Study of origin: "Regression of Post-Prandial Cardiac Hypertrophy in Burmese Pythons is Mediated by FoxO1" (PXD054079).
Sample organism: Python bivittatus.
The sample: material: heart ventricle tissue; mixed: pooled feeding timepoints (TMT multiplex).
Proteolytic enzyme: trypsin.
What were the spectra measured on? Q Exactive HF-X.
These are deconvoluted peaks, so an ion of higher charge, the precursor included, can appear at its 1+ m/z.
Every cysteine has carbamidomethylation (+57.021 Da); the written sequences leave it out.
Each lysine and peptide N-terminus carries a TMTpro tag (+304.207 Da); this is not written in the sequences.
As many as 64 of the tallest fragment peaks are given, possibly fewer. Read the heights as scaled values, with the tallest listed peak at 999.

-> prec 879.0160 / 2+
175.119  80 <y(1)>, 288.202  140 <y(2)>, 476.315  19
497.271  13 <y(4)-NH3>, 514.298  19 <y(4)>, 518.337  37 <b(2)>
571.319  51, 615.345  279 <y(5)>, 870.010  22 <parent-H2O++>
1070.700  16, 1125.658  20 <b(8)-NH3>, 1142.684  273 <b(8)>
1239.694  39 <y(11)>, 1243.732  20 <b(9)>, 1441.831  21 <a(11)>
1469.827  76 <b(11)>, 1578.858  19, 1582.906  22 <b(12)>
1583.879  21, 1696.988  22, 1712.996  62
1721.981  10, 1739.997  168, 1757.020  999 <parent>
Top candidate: GRPSVILDTPELR (fairly confident, 90%)
Modified residues: only the fixed ones
Theoretical neutral mass: 1756.0168 Da
Bond coverage: 5 of 12
From protein: Nebulette isoform X1 (NEBL, A0A9F2NVJ8)
Location: 732-744
Precursor neutral mass: 1756.017 Da
Residues the ladder does not order: G1-R2, P3-D8, P10-E11